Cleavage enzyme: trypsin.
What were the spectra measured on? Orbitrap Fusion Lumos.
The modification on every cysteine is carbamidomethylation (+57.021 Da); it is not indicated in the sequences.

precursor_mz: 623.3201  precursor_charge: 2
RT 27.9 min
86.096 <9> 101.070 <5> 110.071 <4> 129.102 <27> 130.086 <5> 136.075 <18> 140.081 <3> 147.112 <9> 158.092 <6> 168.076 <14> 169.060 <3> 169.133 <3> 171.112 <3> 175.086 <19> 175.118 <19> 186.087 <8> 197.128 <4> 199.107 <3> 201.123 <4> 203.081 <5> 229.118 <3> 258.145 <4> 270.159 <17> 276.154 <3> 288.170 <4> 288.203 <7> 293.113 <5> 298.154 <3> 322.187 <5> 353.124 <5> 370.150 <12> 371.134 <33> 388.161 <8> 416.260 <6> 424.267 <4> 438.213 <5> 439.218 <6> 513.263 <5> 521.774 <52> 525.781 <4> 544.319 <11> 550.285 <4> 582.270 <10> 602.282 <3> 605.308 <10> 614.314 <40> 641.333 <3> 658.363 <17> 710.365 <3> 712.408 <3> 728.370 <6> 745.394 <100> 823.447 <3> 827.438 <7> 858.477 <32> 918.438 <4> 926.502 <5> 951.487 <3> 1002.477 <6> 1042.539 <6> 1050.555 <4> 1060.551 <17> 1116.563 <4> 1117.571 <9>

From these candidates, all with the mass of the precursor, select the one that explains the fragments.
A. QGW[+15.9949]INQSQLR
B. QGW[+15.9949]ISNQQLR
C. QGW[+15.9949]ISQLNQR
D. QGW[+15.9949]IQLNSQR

Best fit: B
Matched fragment ions of the b and y series: 9 for A, 11 for B, 8 for C and 7 for D.

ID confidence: probable
Peak identities:
86.096	Imm-L/I
101.070	a1
158.092	a2
168.076	b2-H2O
169.060	b2-NH3
175.118	y1
186.087	b2
201.123	int. IS
288.203	y2
370.150	b3-H2O
371.134	b3-NH3
388.161	b3
416.260	y3
521.774	y8-H2O²⁺
544.319	y4
550.285	y9-H2O²⁺
614.314	precursor-H2O²⁺
641.333	y5-NH3
658.363	y5
728.370	y6-NH3
745.394	y6
858.477	y7
1042.539	y8-H2O
1060.551	y8
1117.571	y9